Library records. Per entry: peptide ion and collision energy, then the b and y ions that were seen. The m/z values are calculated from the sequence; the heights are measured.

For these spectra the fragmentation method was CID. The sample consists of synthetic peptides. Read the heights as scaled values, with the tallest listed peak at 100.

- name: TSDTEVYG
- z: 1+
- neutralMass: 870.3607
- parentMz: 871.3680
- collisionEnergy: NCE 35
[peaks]
304.114/2 "b3"|405.162/2 "b4"
467.214/3 "y4"|534.204/15 "b5"
568.261/1 "y5"|633.273/100 "b6"
796.336/94 "b7"
$$$$

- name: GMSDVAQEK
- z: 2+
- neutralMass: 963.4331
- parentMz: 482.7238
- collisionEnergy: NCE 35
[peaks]
189.069/18 "b2"|276.155/12 "y2"
388.693/12 "y7++"|391.128/6 "b4"
404.214/12 "y3"|475.251/35 "y4"
561.234/12 "b6"|574.320/12 "y5"
689.346/24 "y6"|776.378/100 "y7"
$$$$

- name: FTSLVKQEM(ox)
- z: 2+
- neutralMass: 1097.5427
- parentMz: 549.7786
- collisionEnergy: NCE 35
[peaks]
166.053/16 "y1"|249.123/40 "b2"
295.096/6 "y2"|336.155/6 "b3"
402.734/12 "b7++"|423.154/8 "y3"
425.721/14 "y7++"|449.239/13 "b4"
467.256/12 "b8++"|476.244/8 "y8++"
650.318/81 "y5"|676.403/3 "b6"
763.402/18 "y6"|804.461/9 "b7"
850.434/100 "y7"|933.504/28 "b8"
951.482/4 "y8"
$$$$

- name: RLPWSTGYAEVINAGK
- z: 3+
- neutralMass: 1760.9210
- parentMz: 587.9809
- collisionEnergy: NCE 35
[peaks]
204.134/4 "y2"|251.653/7 "y5++"
270.192/4 "b2"|275.171/8 "y3"
277.166/2 "b4++"|301.187/2 "y6++"
365.708/3 "y7++"|367.245/1 "b3"
371.206/4 "b6++"|389.214/37 "y4"
399.716/7 "b7++"|401.227/11 "y8++"
481.248/41 "b8++"|482.759/14 "y9++"
502.298/68 "y5"|511.269/8 "y10++"
516.767/48 "b9++"|553.325/10 "b4"
561.793/10 "y11++"|581.288/40 "b10++"
601.367/34 "y6"|605.309/3 "y12++"
630.822/100 "b11++"|640.357/5 "b5"
687.364/69 "b12++"|698.349/2 "y13++"
730.409/44 "y7"|741.404/8 "b6"
744.386/30 "b13++"|746.875/9 "y14++"
779.904/34 "b14++"|798.426/12 "b7"
801.446/33 "y8"|803.417/5 "y15++"
808.415/15 "b15++"|961.489/13 "b8"
964.510/8 "y9"|1021.531/4 "y10"
1032.526/4 "b9"|1161.569/2 "b10"
1260.637/1 "b11"
$$$$